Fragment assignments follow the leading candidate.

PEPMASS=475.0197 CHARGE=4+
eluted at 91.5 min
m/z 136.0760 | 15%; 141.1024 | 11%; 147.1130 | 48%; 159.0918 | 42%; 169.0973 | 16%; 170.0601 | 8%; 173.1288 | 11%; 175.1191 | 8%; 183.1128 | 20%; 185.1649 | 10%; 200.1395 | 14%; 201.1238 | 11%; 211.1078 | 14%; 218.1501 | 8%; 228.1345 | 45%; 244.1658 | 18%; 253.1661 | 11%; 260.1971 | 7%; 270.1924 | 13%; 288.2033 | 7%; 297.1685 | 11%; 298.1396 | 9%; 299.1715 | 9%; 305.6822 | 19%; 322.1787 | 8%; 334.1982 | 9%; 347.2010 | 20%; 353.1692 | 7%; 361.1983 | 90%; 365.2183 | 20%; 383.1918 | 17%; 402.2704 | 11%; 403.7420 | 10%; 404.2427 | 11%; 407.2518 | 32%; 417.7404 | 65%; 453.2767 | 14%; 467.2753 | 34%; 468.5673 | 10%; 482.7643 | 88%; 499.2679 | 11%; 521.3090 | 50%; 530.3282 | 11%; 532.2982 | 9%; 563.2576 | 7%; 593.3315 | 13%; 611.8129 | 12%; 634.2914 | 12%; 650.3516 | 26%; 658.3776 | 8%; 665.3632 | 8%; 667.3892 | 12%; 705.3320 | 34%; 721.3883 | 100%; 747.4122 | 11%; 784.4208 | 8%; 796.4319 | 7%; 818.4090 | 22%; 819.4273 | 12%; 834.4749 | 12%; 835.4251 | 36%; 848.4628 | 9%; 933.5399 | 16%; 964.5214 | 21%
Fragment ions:
141.1024,internal PA-CO
147.1130,y1
159.0918,immonium W
169.0973,internal PA
253.1661,b2-NH3
260.1971,y2
270.1924,b2
297.1685,b4++
298.1396,internal PAE
322.1787,y9+++
334.1982,y6++
361.1983,b5++
402.2704,y4
407.2518,b3
417.7404,b6++
467.2753,b7++
482.7643,y9++
499.2679,b12+++
530.3282,y5
532.2982,y10++
563.2576,internal PAEHQ
593.3315,b4
634.2914,internal PAEHQA
667.3892,y6
721.3883,b5
796.4319,y7
834.4749,b6
933.5399,b7
964.5214,y9
Possible sequences:
1) LRHWQLVPAEHQAAIK	very high, 99%
Mods: none
Intensity explained: 57%
Stretches of unproven order: L1-R2, P8-A9

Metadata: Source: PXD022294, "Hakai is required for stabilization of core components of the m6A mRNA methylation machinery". Species: Drosophila melanogaster. Recorded for this sample: strain: S2R+; material: cells; genotype: control knockdown (lacZ dsRNA). Cleaved with trypsin. Spectra from Q Exactive Plus, fragmentation method HCD.